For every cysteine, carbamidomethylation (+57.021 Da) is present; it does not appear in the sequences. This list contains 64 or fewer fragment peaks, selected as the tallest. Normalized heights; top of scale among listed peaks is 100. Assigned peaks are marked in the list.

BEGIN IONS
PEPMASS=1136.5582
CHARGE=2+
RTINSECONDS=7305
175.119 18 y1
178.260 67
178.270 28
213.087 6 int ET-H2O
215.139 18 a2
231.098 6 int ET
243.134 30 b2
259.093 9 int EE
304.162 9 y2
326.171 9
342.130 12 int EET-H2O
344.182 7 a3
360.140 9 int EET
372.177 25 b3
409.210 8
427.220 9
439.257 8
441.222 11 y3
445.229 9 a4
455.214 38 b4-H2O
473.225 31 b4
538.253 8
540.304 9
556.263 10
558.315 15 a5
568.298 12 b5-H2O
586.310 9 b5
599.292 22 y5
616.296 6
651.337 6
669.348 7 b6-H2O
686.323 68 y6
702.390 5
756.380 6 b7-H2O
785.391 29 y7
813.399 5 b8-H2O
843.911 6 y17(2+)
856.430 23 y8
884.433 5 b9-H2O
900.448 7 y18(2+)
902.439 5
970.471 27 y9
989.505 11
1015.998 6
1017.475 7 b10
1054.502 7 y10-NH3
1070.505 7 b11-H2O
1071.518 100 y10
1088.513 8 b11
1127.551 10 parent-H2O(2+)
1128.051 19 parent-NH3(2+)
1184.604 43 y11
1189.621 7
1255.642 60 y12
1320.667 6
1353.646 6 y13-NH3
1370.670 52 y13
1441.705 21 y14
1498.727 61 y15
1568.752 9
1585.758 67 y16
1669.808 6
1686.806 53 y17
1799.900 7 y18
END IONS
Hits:
- LEETLTSGADAITNAVSGTHER (prob. 0.99)
Modifications: none
Formula: C93H154N28O38
Calculated mass: 2271.0979 Da
Share of listed intensity explained: 82%
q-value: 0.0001
From protein: Hypothetical conserved protein (RHE_CH02340, Q2K7R6)
Residues: 1037-1058
Taxon: Rhizobium etli

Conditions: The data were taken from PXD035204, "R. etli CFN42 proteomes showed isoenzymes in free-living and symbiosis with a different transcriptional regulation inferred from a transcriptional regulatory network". Source species: Rhizobium etli CFN 42. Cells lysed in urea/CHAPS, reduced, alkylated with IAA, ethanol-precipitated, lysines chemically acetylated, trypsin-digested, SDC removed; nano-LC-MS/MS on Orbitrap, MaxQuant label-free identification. Experimental condition: strain: CFN42; material: free-living cells; setting: free-living culture; time: 6 h growth; medium: minimal medium with ammonium chloride and succinate. The digestion used trypsin. Precursors were fragmented using HCD; instrument: LTQ.